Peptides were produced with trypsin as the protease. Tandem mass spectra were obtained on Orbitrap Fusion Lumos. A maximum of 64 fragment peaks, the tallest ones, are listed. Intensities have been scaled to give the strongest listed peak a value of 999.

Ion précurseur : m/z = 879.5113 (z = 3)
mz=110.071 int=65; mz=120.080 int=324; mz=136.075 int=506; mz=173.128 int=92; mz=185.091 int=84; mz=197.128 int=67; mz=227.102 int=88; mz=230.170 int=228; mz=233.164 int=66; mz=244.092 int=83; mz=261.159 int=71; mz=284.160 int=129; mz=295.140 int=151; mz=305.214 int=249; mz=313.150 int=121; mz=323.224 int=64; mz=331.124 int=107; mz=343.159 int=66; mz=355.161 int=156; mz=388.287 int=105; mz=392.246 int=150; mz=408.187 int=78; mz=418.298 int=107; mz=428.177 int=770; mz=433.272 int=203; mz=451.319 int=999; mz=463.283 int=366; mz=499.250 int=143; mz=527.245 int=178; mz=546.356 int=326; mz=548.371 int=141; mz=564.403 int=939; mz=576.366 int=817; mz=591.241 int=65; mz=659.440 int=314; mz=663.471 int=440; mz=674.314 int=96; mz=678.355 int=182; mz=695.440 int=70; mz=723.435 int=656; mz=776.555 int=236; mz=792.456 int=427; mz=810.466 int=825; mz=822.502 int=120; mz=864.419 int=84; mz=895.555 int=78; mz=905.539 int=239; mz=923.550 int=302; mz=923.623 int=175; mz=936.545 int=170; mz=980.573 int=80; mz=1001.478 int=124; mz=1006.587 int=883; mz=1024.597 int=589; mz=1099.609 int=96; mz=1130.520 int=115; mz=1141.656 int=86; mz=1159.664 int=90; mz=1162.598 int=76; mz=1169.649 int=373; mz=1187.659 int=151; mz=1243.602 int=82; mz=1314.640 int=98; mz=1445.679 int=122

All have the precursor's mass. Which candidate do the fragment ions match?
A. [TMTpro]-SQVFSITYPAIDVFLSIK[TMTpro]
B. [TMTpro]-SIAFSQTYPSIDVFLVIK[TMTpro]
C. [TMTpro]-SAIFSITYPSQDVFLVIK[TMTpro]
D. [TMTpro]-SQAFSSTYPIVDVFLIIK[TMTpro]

Option C.

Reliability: firm
What each peak is: imm(F) 120.08; imm(Y) 136.08; int PS 185.09; int IF-CO 233.16; int QD 244.09; int IF 261.16; int PSQ-H2O 295.14; whole tag 305.21; int PSQ 313.15; int SQD 331.12; int QDV 343.16; b1 392.25; int PSQD 428.18; y1 451.32; b2 463.28; int PSQDV 527.25; a3 548.37; y2 564.40; b3 576.37; y3 663.47; int PSQDVF 674.31; a4 695.44; b4 723.44; y4 776.56; b5-H2O 792.46; b5 810.47; a6 895.56; b6-H2O 905.54; b6 923.55; y5 923.62; b7-H2O 1006.59; b7 1024.60; a8 1159.66; b8-H2O 1169.65; b8 1187.66